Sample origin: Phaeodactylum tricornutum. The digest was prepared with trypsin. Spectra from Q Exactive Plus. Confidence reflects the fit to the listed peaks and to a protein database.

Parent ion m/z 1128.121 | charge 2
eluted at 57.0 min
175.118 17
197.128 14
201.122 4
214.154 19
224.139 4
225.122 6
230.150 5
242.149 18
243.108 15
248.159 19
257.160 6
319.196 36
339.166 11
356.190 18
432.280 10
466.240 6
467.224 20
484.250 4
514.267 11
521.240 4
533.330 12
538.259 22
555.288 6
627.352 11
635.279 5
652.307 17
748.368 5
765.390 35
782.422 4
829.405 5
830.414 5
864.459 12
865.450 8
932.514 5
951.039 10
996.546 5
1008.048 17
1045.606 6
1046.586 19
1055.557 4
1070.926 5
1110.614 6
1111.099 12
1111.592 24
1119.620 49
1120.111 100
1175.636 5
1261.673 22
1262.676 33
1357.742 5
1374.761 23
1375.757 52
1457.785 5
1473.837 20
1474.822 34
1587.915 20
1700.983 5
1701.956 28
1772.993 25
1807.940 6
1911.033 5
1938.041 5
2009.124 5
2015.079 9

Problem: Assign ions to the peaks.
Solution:
248.16 → y2 +TK
319.20 → y3 +A
432.28 → y4 +I
533.33 → y5 +T
932.51 → y8 +RNE
1045.61 → y9 +I
1261.67 → y11 +SE
1374.76 → y12 +I
1473.84 → y13 +V
242.15 → b2 +QL
356.19 → b3 +N
484.25 → b4 +Q
555.29 → b5 +A
782.42 → b7 +NL
230.15 → y2-H2O
1357.74 → y12-NH3
224.14 → b2-H2O
225.12 → b2-NH3
339.17 → b3-NH3
466.24 → b4-H2O
467.22 → b4-NH3
538.26 → b5-NH3
652.31 → b6-NH3
765.39 → b7-NH3
864.46 → b8-NH3
214.15 → a2
1119.62 → precursor-NH3++
201.12 → int. IS
243.11 → int. NQ
1262.68 → y11 13C

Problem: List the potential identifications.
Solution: QLNQANLVISEIRNETIATK [99%]

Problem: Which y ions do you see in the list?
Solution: y2, y3, y4, y5, y8, y9, y11, y12 and y13.

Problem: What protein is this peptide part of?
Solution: ATP synthase subunit b, chloroplastic (atpF, A0T0E9), residues 81 to 100.

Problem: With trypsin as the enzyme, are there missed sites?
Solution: The count is 1, after R13.

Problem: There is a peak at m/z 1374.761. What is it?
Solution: That peak, m/z 1374.761, is y12: the last 12 residues (ISEIRNETIATK), charge 1+.